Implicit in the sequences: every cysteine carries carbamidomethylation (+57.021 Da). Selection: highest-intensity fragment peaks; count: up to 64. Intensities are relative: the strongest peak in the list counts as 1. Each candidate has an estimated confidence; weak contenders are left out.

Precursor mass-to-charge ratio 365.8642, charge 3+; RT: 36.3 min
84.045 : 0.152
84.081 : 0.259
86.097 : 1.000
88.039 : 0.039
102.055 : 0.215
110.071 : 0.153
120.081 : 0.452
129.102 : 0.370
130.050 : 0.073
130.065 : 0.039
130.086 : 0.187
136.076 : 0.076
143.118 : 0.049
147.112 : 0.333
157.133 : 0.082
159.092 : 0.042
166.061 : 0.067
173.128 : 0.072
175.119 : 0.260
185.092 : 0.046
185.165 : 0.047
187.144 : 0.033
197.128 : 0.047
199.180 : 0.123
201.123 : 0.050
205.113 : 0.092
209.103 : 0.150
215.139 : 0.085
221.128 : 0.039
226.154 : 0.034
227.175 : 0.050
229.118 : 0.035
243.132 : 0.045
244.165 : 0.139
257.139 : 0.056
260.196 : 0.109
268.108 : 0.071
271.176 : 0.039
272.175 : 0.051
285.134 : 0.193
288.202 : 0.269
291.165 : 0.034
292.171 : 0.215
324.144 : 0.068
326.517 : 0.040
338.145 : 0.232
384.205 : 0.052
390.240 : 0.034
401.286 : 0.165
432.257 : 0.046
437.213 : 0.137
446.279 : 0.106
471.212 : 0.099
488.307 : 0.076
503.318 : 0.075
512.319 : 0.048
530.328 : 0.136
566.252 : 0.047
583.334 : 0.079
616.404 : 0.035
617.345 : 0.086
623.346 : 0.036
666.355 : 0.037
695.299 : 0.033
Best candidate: AHEVEELLR
Chance of being right: 0.99
Alternatives: none close
Modified residues: none
Share of listed intensity explained: 40%
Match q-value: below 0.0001
Interpreted peaks: 86.10 (imm(L/I)), 288.20 (y2), 175.12 (y1), 338.15 (b3), 102.06 (imm(E)), 401.29 (y3), 110.07 (imm(H)), 84.05 (imm(E-H2O)), 209.10 (b2), 437.21 (b4), 530.33 (y4), 512.32 (y4-H2O), 566.25 (b5), 271.18 (y2-NH3), 695.30 (b6)

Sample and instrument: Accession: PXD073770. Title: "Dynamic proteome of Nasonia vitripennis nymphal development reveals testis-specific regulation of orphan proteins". Sample species: Nasonia vitripennis. The proteins underwent trypsin digestion. Measurements were performed with Q Exactive HF as the instrument.